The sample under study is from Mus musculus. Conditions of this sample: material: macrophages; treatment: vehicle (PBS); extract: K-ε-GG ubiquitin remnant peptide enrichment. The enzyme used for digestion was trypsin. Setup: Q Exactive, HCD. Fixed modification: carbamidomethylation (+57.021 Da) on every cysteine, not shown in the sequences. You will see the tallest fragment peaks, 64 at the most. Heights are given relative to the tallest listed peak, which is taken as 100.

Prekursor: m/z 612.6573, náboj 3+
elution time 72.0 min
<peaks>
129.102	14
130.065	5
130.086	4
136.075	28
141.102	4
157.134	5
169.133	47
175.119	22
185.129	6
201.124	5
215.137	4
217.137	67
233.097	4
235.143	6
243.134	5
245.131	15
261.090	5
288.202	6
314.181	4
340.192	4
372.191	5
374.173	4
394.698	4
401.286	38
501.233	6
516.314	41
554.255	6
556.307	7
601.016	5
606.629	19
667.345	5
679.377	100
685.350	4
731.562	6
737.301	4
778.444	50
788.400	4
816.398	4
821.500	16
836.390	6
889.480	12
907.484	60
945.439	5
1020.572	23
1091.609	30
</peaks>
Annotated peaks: y_1 +R (175.119); y_2 +I (288.202); y_3 +L (401.286); y_4 +D (516.314); y_5 +Y (679.377); y_5++ (340.192); y_6 +V (778.444); y_7 +E (907.484); y_8 +L (1020.572); y_9 +A (1091.609); b_2 +IM (245.131); b_3 +E (374.173); b_6 +EK[GG]A (816.398); y_7-H2O (889.480); a_2 (217.137); a_6 (788.400); internal-AL-CO (157.134); internal-AL (185.129); internal-LE-CO (215.137); internal-ME-CO (233.097); internal-LE (243.134); internal-ME (261.090); internal-K[GG]A (314.181); internal-EEK[GG] (501.233); internal-EK[GG]AL (556.307); immonium Y (136.075)
Proposed peptide: IMEEK[GG]ALEVYDLIR, near certain
Chemical formula: C81H134N20O26S; Calculated mass: 1834.9499 Da; Share of listed intensity explained: 76%; Cleavages seen: 11 of 13; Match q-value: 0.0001; Protein: Cytosolic iron-sulfur assembly component 2A (Ciao2a, Q9DCL2); Location: 32-45; Taxon: Mus musculus; Residues the ladder does not order: I1-M2, E4-K5